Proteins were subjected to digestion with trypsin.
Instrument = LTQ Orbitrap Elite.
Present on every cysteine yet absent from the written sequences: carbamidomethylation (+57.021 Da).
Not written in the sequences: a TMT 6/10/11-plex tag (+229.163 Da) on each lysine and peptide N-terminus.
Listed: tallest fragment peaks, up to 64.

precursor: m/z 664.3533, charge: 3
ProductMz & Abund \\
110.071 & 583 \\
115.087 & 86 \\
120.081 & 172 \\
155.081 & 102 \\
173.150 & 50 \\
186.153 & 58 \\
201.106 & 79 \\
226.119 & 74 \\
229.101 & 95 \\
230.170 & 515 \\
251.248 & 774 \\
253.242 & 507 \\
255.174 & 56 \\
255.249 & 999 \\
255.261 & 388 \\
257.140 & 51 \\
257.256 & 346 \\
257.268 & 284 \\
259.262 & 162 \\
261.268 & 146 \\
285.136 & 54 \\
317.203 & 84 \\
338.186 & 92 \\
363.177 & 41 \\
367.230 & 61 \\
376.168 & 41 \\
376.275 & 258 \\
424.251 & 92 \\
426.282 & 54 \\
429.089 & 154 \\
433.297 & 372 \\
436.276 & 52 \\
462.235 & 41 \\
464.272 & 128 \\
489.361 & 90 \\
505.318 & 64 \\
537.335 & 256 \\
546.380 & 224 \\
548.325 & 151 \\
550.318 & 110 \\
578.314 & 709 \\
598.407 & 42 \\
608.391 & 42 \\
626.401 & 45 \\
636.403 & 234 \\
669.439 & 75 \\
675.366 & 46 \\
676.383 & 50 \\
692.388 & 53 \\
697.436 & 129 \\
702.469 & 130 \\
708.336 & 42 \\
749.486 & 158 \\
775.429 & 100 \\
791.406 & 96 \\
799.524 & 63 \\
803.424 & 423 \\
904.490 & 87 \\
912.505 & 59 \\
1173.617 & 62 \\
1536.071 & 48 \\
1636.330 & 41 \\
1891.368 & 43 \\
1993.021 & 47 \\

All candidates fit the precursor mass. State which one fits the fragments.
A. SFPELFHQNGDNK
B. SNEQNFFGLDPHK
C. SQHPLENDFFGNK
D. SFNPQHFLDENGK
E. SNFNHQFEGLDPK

D. Counting the matched b and y ions gives 3 for A, 2 for B, 2 for C, 10 for D and 3 for E.

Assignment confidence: 0.99
Labelled peaks:
- immonium H, 110.071
- immonium F, 120.081
- tag ion, 230.170
- b1, 317.203
- int. PQH, 363.177
- y1, 376.275
- y2, 433.297
- a2, 436.276
- b6-NH3++, 462.235
- b2, 464.272
- a3, 550.318
- b3, 578.314
- b4, 675.366
- y4, 676.383
- a5, 775.429
- y5, 791.406
- b5, 803.424
- y6, 904.490